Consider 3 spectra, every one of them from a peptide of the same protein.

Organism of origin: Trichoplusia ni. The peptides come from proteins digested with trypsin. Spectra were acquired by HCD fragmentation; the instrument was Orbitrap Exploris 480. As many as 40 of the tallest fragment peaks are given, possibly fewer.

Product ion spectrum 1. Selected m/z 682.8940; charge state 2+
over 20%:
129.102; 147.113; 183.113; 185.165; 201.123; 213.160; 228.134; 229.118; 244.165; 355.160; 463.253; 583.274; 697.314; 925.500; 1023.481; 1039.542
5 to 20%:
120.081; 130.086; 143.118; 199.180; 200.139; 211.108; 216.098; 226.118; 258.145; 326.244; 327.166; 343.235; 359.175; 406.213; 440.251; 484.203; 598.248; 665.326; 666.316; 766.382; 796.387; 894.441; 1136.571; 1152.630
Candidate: VLINPQEEVVPK
Estimated confidence: confident
Marked peaks:
m/z 129.102: y1-H2O
m/z 130.086: y1-NH3
m/z 147.113: y1
m/z 185.165: a2
m/z 200.139: internal IN-CO
m/z 201.123: internal EV-CO
m/z 211.108: internal EV-H2O
m/z 213.160: b2
m/z 226.118: internal PQ
m/z 228.134: internal IN
m/z 229.118: internal EV
m/z 244.165: y2
m/z 326.244: b3
m/z 343.235: y3
m/z 355.160: internal PQE
m/z 406.213: y7-NH3²⁺
m/z 463.253: y8²⁺
m/z 484.203: internal PQEE
m/z 583.274: internal PQEEV
m/z 925.500: y8
m/z 1039.542: y9
m/z 1152.630: y10

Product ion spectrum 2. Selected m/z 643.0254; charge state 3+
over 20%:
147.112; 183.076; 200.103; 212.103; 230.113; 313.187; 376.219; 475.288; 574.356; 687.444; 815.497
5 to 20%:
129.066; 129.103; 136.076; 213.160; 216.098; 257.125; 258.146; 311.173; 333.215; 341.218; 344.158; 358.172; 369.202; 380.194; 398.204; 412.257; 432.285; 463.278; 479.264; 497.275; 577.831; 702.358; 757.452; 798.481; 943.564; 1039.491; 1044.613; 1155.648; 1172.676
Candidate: AQLVNTQQTQQIVVTQK
Estimated confidence: confident
Marked peaks:
m/z 129.103: y1-H2O
m/z 147.112: y1
m/z 183.076: b2-NH3
m/z 200.103: b2
m/z 212.103: internal TQ-H2O
m/z 213.160: internal LV
m/z 216.098: internal NT
m/z 230.113: internal TQ
m/z 257.125: internal QQ
m/z 258.146: y2-NH3
m/z 313.187: b3
m/z 341.218: internal QLV
m/z 344.158: internal NTQ
m/z 358.172: internal TQQ
m/z 376.219: y3
m/z 412.257: b4
m/z 463.278: y8-H2O²⁺
m/z 475.288: y4
m/z 574.356: y5
m/z 577.831: y10-H2O²⁺
m/z 687.444: y6
m/z 798.481: y7-NH3
m/z 815.497: y7
m/z 943.564: y8
m/z 1044.613: y9
m/z 1155.648: y10-NH3
m/z 1172.676: y10

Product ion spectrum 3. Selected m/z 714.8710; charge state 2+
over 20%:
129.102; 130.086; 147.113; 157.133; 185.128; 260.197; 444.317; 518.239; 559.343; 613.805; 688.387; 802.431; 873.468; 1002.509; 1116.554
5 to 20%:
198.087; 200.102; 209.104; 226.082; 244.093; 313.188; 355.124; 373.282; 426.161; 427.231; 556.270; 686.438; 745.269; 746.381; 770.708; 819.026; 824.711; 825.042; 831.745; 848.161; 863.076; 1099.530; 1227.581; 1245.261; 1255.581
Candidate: LAQNEANEDALLK
Estimated confidence: confident
Marked peaks:
m/z 129.102: y1-H2O
m/z 130.086: y1-NH3
m/z 147.113: y1
m/z 157.133: a2
m/z 185.128: b2
m/z 200.102: internal AQ
m/z 226.082: internal NE-H2O
m/z 244.093: internal NE
m/z 260.197: y2
m/z 313.188: b3
m/z 373.282: y3
m/z 427.231: b4
m/z 444.317: y4
m/z 556.270: b5
m/z 559.343: y5
m/z 613.805: y11-H2O²⁺
m/z 688.387: y6
m/z 802.431: y7
m/z 873.468: y8
m/z 1002.509: y9
m/z 1099.530: y10-NH3
m/z 1116.554: y10
m/z 1227.581: y11-NH3

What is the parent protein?
AT-rich interactive domain-containing protein 2 isoform X1 (LOC113499900, A0A7E5W7T4).